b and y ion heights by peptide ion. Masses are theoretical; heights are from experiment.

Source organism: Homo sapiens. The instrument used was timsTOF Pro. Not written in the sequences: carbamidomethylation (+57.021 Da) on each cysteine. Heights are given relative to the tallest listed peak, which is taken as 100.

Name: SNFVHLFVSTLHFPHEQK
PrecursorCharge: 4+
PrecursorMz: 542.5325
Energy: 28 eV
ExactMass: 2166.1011
ions:
  275.17: 22  # y(2)
  349.15: 14  # b(3)
  393.20: 21  # y(6)^2+
  404.21: 22  # y(3)
  461.73: 37  # y(7)^2+
  518.27: 23  # y(8)^2+
  541.27: 25  # y(4)
  585.28: 26  # b(5)
  612.31: 42  # y(10)^2+
  623.33: 14  # b(11)^2+
  638.33: 100  # y(5)
  661.85: 18  # y(11)^2+
  698.36: 12  # b(6)
  735.38: 32  # y(12)^2+
  765.40: 13  # b(13)^2+
  785.39: 15  # y(6)
  791.92: 24  # y(13)^2+
  845.43: 11  # b(7)
  860.45: 37  # y(14)^2+
  882.45: 27  # b(15)^2+
  922.45: 5  # y(7)
  944.50: 6  # b(8)
  1223.62: 31  # y(10)

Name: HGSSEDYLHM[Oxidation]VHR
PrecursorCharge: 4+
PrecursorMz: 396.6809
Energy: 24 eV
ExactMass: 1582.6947
ions:
  282.12: 69  # b(3)
  312.18: 100  # y(2)
  369.15: 36  # b(4)
  411.25: 87  # y(3)
  498.19: 24  # b(5)
  558.28: 29  # y(4)
  613.22: 71  # b(6)
  695.34: 55  # y(5)
  705.30: 29  # b(12)^2+

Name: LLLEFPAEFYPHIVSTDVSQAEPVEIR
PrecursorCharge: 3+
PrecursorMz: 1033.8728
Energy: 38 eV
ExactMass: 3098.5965
ions:
  469.30: 44  # b(4)
  613.37: 37  # y(5)
  616.37: 43  # b(5)
  784.46: 33  # b(7)
  813.45: 31  # y(7)
  913.50: 50  # b(8)
  938.99: 31  # y(17)^2+
  941.51: 39  # y(8)
  1028.54: 29  # y(9)
  1036.54: 68  # b(18)^2+
  1094.06: 11  # y(19)^2+
  1144.09: 52  # b(20)^2+
  1179.60: 23  # b(21)^2+
  1242.62: 68  # y(22)^2+
  1242.63: 100  # y(11)
  1244.13: 46  # b(22)^2+
  1316.16: 55  # y(23)^2+
  1343.68: 14  # y(12)
  1406.71: 81  # b(25)^2+